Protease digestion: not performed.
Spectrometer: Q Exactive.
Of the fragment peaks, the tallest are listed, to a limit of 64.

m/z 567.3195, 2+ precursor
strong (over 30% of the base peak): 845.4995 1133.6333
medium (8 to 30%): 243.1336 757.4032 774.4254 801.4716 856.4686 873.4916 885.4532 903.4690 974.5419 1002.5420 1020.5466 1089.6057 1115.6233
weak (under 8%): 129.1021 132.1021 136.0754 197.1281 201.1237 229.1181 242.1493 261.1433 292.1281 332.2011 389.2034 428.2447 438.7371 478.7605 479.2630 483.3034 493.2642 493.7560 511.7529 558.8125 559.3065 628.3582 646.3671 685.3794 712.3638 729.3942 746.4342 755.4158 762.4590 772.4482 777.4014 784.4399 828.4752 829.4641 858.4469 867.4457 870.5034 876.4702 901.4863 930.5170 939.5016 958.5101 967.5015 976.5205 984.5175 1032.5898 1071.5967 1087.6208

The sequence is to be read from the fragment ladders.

Charge 2+ and m/z 567.3195 put the neutral mass of the precursor at 1132.624 Da.

y ions in order from the C-terminus, measured from water plus a proton (19.018):
y1 132.1021: +113.0843 = L/I
y2 261.1433: +129.0412 = E
y(n) 1032.5898: +771.4465 = an unresolved gap
Delta mass, final y ion to intact peptide (MH+): 101.04 = T

b series from the N-terminal end, starting value H+ (1.007):
b(n) 483.3034: +482.2961 = an unresolved gap
b(n) 646.3671: +163.0637 = Y
b(n) 774.4254: +128.0583 = Q
b(n) 873.4916: +99.0662 = V
b(n) 1002.5420: +129.0504 = E
Subtract the last b ion from the whole peptide (MH+, less water): 113.08 = L/I

The complement of y 1032.5898 lies 381.25 from b 483.3034: an unresolved gap

Sequence with mass gaps: T<gap 381.25>YQVEL. Each L may be isoleucine.

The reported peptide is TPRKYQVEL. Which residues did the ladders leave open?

The gap of 381.25 is PRK, calculated 381.249.
Its calculated mass is 1132.624 Da, and the precursor gives 1132.624.

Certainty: 99%
Interpreted peaks:
132.1021 y1
136.0754 imm(Y)
243.1336 y2-18
261.1433 y2
428.2447 b7-18(2+)
483.3034 b4
493.2642 b8-17(2+)
558.8125 p-17(2+)
628.3582 b5-18
646.3671 b5
746.4342 a6
757.4032 b6-17
772.4482 internal PRKYQV
774.4254 b6
845.4995 a7
856.4686 b7-17
873.4916 b7
974.5419 a8
984.5175 b8-18
1002.5420 b8
1032.5898 y8
1133.6333 p